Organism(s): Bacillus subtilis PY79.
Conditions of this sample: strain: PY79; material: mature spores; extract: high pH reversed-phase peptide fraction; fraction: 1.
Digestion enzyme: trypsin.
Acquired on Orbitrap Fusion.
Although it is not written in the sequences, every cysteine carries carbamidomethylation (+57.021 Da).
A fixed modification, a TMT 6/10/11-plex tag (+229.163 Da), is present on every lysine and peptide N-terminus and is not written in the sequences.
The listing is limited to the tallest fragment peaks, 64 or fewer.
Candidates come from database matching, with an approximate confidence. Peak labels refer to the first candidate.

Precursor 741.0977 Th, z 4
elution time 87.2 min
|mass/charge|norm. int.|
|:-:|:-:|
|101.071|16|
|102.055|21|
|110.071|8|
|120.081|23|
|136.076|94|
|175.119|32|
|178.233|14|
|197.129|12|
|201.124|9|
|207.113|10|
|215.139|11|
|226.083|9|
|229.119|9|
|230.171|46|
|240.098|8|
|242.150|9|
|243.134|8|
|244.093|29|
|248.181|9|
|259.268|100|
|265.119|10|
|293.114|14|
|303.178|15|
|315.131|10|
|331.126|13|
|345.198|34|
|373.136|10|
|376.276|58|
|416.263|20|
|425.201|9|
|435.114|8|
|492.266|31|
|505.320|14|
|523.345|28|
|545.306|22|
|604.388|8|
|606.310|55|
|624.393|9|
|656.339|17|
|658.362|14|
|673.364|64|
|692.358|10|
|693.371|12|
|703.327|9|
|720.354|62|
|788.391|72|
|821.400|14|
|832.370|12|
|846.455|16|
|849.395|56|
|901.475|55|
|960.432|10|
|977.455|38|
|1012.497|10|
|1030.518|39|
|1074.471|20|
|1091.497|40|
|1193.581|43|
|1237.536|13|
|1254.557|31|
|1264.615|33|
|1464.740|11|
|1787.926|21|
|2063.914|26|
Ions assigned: 175.119 [y1 +R], 303.178 [y2 +Q], 416.263 [y3 +I], 545.306 [y4 +E], 673.364 [y5 +Q], 788.391 [y6 +D], 901.475 [y7 +I], 1030.518 [y8 +E], 1193.581 [y9 +Y], 1264.615 [y10 +A], 345.198 [b1 +D], 492.266 [b2 +F], 606.310 [b3 +N], 720.354 [b4 +N], 849.395 [b5 +E], 977.455 [b6 +Q], 1091.497 [b7 +N], 1254.557 [b8 +Y], 656.339 [y5-NH3], 703.327 [b4-NH3], 832.370 [b5-NH3], 960.432 [b6-NH3], 1074.471 [b7-NH3], 1237.536 [b8-NH3], 692.358 [a4], 821.400 [a5], 201.124 [int(ID-CO)], 215.139 [int(EI-CO)], 226.083 [int(NE-H2O)], 229.119 [int(ID)], 242.150 [int(QI)], 243.134 [int(EI)], 244.093 [int(NE)], 265.119 [int(YE-CO)], 293.114 [int(YE)], 331.126 [int(SDQ)], 373.136 [int(DQE)], 101.071 [Imm-Q], 102.055 [Imm-E], 120.081 [Imm-F], 136.076 [Imm-Y], 230.171 [tag ion]
Call: DFNNEQNYSDQIAYEIDQEIQR
P(correct): 99%
Monoisotopic mass: 2960.3627 Da
Precursor error: -0.3 ppm
Intensity explained: 74%
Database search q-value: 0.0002
Protein match: ATP-dependent zinc metalloprotease FtsH (ftsH, P37476)
Location: 538-559
Protein's organism: Bacillus subtilis
Measured neutral mass: 2960.362 Da